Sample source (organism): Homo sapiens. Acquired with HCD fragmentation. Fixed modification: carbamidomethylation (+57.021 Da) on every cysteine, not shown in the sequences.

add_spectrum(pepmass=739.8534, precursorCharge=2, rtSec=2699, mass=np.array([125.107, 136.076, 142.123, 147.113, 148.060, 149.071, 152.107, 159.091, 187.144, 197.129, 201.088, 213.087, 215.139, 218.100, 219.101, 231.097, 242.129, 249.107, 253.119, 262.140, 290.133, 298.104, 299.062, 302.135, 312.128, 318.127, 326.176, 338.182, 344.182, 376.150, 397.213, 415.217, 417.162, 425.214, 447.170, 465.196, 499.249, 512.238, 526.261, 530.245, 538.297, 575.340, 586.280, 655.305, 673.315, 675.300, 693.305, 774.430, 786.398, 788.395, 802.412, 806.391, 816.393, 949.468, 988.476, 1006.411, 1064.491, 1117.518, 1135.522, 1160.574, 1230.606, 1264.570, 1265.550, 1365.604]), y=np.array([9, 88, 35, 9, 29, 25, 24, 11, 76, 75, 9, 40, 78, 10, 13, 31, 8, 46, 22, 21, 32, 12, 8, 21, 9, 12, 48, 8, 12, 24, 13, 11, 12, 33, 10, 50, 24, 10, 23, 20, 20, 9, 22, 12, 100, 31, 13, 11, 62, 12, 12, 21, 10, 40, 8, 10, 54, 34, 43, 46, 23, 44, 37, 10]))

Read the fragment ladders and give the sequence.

The precursor, m/z 739.8534 with charge state 2+, has neutral mass 1477.692 Da.

From a start of water plus a proton (19.018), the y ions read from the C-terminal end:
y1 148.060: +129.042 = E
y2 249.107: +101.047 = T
y4 499.249: +250.142 = a mass that would fit H + L/I
y5 586.280: +87.031 = S
y6 673.315: +87.035 = S
y7 786.398: +113.083 = L/I
y8 949.468: +163.070 = Y
y9 1064.491: +115.023 = D
y10 1135.522: +71.031 = A
y11 1264.570: +129.048 = E
y12 1365.604: +101.034 = T
Step from the final y ion to the whole peptide (MH+): 113.10 = L/I

b ladder as read from the N-terminus, with a proton (1.007) as the base:
b2 215.139: +214.132 = a mass that would fit L/I + T
b3 344.182: +129.043 = E
b4 415.217: +71.035 = A
b5 530.245: +115.028 = D
b6 693.305: +163.060 = Y
b7 806.391: +113.086 = L/I
b 1117.518: +311.127 = a gap of unknown composition
b 1230.606: +113.088 = L/I
From the end of the b ladder to the whole peptide (MH+, less water): 230.08 = a mass that would fit E + T

Given the precursor mass, the b ion at 1117.518 and the y ion at 499.249 break bonds that are 137.06 apart: H

The assignment is LTEADYLSSHLTE, and calculation gives its mass as 1477.694 Da. Telling L from I takes more than these masses.

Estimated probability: 0.99
Ion assignments: 136.076: imm. Y, 148.060: y1, 187.144: a2, 197.129: b2-18, 201.088: internal-EA, 215.139: b2, 231.097: y2-18, 249.107: y2, 302.135: internal-TEA, 312.128: internal-SSH, 326.176: b3-18, 338.182: internal-SHL, 344.182: b3, 397.213: b4-18, 415.217: b4, 417.162: internal-TEAD, 425.214: internal-LSSH, 499.249: y4, 512.238: b5-18, 530.245: b5, 586.280: y5, 655.305: y6-18, 673.315: y6, 675.300: b6-18, 693.305: b6, 786.398: y7, 788.395: b7-18, 806.391: b7, 949.468: y8, 1064.491: y9, 1117.518: b10, 1135.522: y10, 1230.606: b11, 1264.570: y11, 1365.604: y12